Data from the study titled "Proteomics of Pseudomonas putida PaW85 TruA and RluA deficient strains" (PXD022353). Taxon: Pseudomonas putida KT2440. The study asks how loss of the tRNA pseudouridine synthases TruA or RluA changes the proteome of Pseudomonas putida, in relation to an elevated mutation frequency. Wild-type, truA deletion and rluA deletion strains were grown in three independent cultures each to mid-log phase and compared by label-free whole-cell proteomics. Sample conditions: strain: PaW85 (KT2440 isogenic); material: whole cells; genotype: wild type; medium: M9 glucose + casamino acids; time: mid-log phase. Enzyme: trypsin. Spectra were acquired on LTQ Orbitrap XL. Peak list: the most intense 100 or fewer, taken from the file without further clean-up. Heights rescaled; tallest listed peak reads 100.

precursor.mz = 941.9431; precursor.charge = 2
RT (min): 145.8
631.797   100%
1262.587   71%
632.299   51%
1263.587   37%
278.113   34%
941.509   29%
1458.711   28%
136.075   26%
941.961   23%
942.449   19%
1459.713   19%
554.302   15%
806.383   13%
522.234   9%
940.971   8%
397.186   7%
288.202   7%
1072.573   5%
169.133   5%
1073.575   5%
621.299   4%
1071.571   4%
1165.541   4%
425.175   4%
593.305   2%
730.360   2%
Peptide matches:
- GGYFPVPPFDHDHEIR (high, 99%)
PTMs: none
Error: -4.3 ppm
Explained intensity: 81%
Backbone bonds with an ion: 8 of 15
Protein: Glutamine synthetase (glnA, Q88CY3)
Residues: 177-192
Neutral mass: 1881.872 Da
Peak assignments: Imm-Y = 136.075 | b(3) = 278.113 | y(2) = 288.202 | a(4) = 397.186 | b(4) = 425.175 | b(5) = 522.234 | y(4) = 554.302 | a(6) = 593.305 | b(6) = 621.299 | y(10)++ = 631.797 | y(10)++ isotope = 632.299 | y(6) = 806.383 | y(9) = 1165.541 | y(10) = 1262.587 | y(10) isotope = 1263.587 | y(12) = 1458.711 | y(12) isotope = 1459.713